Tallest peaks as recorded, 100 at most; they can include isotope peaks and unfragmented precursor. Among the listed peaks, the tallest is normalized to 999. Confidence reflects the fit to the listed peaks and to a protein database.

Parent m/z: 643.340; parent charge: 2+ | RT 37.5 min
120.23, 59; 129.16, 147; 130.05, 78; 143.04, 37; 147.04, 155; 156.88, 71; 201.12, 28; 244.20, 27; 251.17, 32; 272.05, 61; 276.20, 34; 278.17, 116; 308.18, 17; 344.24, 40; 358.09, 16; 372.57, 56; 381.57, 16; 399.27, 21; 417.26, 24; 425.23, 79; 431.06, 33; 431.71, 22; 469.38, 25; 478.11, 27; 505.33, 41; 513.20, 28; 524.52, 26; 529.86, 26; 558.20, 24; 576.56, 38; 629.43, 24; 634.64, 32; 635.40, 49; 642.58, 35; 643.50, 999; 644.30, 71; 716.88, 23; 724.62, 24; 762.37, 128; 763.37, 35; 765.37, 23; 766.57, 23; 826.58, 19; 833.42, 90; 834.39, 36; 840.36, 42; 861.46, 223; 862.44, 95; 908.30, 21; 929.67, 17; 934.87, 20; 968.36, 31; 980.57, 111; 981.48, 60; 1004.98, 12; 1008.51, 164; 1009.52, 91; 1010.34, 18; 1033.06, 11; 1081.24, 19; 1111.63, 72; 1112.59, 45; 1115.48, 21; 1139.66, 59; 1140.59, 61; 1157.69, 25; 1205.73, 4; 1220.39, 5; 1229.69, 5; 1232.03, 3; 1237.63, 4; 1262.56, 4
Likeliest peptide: RGYQVTGVFMK - 98%
Explained intensity: 32%; Backbone bonds with an ion: 5 of 10; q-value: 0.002; Source protein: Mitochondrial tRNA-specific 2-thiouridylase 1 (Trmu, Q9DAT5); Precursor neutral mass: 1284.665 Da; Stretches of unproven order: R1-Q4, V5-G7
Peak identities:
mz,ion
861.46,b8
1008.51,b9
147.04,y1
129.16,a1
762.37,b7
278.17,y2
862.44,b8 M+1
1009.52,b9 M+1
425.23,y3
1139.66,b10
120.23,imm. F
505.33,b4
381.57,b7++

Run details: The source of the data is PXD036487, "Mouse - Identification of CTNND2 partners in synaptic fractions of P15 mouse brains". Derived from Mus musculus. The study seeks binding partners of the synaptic protein CTNND2 (delta-catenin) in developing synapses. Synaptic membrane fractions from postnatal day 15 mouse brains were immunoprecipitated with an anti-CTNND2 antibody or control rabbit IgG, and the bound proteins were identified by LC-MS/MS. Brain subcellular fractionation gave CHAPS-solubilised synaptic membranes; co-IP used anti-CTNND2 or IgG cross-linked to protein G magnetic beads; on-bead trypsin/LysC digestion; C18 StageTip desalting; LC-MS/MS on an Orbitrap Fusion. Experimental condition: strain: Swiss; material: brain synaptic membrane fraction; time: postnatal day 15. Enzymatic digestion was performed using trypsin. Instrument = Orbitrap Fusion; fragmentation = HCD. MS2 resolution: low (0.5 m/z tolerance).